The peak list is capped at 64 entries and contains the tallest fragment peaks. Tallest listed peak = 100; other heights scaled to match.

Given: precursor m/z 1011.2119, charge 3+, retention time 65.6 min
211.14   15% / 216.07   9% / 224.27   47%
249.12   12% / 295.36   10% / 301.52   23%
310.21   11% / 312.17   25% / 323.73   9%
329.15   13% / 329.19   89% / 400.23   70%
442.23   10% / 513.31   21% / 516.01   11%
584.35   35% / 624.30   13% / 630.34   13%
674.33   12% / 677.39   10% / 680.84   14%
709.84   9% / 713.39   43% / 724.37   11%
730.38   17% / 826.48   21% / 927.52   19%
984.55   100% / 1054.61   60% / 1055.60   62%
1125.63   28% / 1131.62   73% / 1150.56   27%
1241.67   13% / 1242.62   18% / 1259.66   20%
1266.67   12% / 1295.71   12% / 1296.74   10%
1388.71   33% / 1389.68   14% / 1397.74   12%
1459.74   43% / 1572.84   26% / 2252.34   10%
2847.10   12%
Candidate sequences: {"LGSGGVM[Oxidation]LPNHAPLVIAEQFGTLEALAPGR": "99%"}
Modified residues: oxidation on M7; Share of listed intensity explained: 65%; Cleavages seen: 16 of 29; Source protein: LLM class flavin-dependent oxidoreductase (OGH68_12825, A0ABY6I935); Organism: Streptomyces peucetius
Fragment ions: 211.14 internal-LP, 310.21 internal-PLV, 312.17 y3-NH3, 329.19 y3, 400.23 y4, 442.23 internal-IAEQ, 513.31 y5, 584.35 y6, 624.30 b13²⁺, 630.34 y12²⁺, 680.84 b14²⁺, 713.39 y7, 730.38 b15²⁺, 826.48 y8, 927.52 y9, 984.55 y10, 1131.62 y11, 1150.56 b12, 1241.67 y12-H2O, 1242.62 y12-NH3, 1259.66 y12, 1388.71 y13, 1459.74 y14, 1572.84 b16

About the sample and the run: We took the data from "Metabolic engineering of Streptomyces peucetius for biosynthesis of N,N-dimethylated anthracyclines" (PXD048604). Origin (species): Streptomyces peucetius subsp. caesius. Proteins were subjected to digestion with trypsin. Mass spectrometer: Q Exactive HF. Fragmentation method: HCD.